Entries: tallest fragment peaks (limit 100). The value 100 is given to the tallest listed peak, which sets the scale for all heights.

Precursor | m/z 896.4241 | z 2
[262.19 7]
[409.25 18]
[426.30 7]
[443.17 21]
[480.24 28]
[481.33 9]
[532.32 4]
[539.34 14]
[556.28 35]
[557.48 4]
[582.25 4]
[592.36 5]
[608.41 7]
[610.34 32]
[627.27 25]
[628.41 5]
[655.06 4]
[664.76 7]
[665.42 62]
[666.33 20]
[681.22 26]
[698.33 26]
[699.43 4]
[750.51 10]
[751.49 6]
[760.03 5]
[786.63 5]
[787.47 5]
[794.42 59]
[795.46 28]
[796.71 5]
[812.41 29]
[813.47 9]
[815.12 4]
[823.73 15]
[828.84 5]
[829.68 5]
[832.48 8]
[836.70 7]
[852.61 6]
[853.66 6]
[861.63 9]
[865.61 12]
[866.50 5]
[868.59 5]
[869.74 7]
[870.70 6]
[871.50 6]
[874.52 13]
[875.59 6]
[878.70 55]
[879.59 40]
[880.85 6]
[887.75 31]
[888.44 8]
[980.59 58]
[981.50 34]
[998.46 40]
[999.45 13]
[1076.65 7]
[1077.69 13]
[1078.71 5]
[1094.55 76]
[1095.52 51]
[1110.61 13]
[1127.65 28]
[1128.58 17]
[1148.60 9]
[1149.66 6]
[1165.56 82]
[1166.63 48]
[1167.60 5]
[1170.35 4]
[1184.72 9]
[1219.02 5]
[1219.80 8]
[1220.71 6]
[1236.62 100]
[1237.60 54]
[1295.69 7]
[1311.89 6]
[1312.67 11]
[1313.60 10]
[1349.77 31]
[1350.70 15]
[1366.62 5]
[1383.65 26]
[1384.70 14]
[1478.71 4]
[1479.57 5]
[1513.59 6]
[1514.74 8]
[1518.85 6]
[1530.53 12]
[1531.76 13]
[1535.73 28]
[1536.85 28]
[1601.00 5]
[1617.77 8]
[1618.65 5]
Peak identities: 262.19 = y2 +SR, 409.25 = y3 +F, 480.24 = y4 +A, 608.41 = y5 +Q, 665.42 = y6 +G, 794.42 = y7 +E, 980.59 = y8 +W, 1094.55 = y9 +N, 1165.56 = y10 +A, 1236.62 = y11 +A, 1349.77 = y12 +I, 1478.71 = y13 +E, 1535.73 = y14 +G, 832.48 = y15++ +Q, 443.17 = b4, 556.28 = b5 +I, 627.27 = b6 +A, 698.33 = b7 +A, 812.41 = b8 +N, 998.46 = b9 +W, 1127.65 = b10 +E, 1312.67 = b12 +GQ, 1383.65 = b13 +A, 1617.77 = b15 +FS, 1076.65 = y9-H2O, 1148.60 = y10-NH3, 426.30 = b4-NH3, 539.34 = b5-NH3, 610.34 = b6-NH3, 681.22 = b7-NH3, 1110.61 = b10-NH3, 1295.69 = b12-NH3, 1366.62 = b13-NH3, 887.75 = precursor-H2O++, 481.33 = y4 iso1, 557.48 = b5 iso1, 628.41 = b6 iso1, 666.33 = y6 iso1, 699.43 = b7 iso1, 795.46 = y7 iso1, 813.47 = b8 iso1, 981.50 = y8 iso1, 999.45 = b9 iso1, 1095.52 = y9 iso1, 1128.58 = b10 iso1, 1149.66 = y10-NH3 iso1, 1166.63 = y10 iso1, 1237.60 = y11 iso1, 1313.60 = b12 iso1, 1350.70 = y12 iso1, 1384.70 = b13 iso1, 1536.85 = y14 iso1, 1618.65 = b15 iso1
Proposed sequence: [Carbamidomethyl]-AQGEIAANWEGQAFSR 75%

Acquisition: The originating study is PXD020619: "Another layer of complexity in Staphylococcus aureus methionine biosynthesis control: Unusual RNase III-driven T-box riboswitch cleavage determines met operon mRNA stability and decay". Organism of origin: Staphylococcus aureus subsp. aureus str. Newman. Sample details: strain: Newman; material: cells; medium: chemically defined medium without methionine; treatment: methionine addition after methionine deprivation; dose: 10 mM methionine; time: 60 min after methionine addition; method: Orbitrap Elite, label-free. Proteins were proteolysed with trypsin. How were the ions fragmented? By CID. Low-resolution MS/MS; allow 0.5 m/z on fragment masses.